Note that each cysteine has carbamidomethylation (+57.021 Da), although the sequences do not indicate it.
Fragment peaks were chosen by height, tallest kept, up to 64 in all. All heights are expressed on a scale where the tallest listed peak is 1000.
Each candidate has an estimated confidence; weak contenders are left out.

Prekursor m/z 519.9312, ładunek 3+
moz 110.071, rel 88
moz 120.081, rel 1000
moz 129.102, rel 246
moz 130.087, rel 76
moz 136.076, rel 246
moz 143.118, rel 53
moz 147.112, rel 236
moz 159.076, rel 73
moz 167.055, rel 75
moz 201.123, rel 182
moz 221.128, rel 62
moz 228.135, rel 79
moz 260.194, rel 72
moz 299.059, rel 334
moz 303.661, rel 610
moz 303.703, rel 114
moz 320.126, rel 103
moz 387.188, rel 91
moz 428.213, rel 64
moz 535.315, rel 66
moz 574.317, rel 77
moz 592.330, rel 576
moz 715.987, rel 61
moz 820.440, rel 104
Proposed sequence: DGFFTGLDIGTSSIK
Certainty: 90%
Next best: -
Modified residues: none; Precursor mass error: -0.3 ppm; Bond coverage: 6 of 14; Source protein: Cell division protein FtsA (ftsA, A0AAX1JZP4); Position in protein: 4-18; Taxon: Streptococcus mutans; Neutral mass: 1556.772 Da; Order taken from the database: D1-F3, F4-L7, D8-I9, T11-S13
Identified fragments: 147.112 is y1, 260.194 is y2, 535.315 is y5, 592.330 is y6, 820.440 is y8, 320.126 is b3, 129.102 is y1-H2O, 130.087 is y1-NH3, 574.317 is y6-H2O, 159.076 is int. TG, 201.123 is int. SI, 387.188 is int. TGLD, 120.081 is imm. F

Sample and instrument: The sample comes from Streptococcus mutans serotype C. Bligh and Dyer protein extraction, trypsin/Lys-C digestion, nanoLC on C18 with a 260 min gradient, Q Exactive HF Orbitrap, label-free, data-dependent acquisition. Sample details: material: cytoplasmic membrane; medium: Terleckyj defined medium; genotype: wild type. The proteins underwent trypsin digestion. Mass spectrometer used: Q Exactive HF.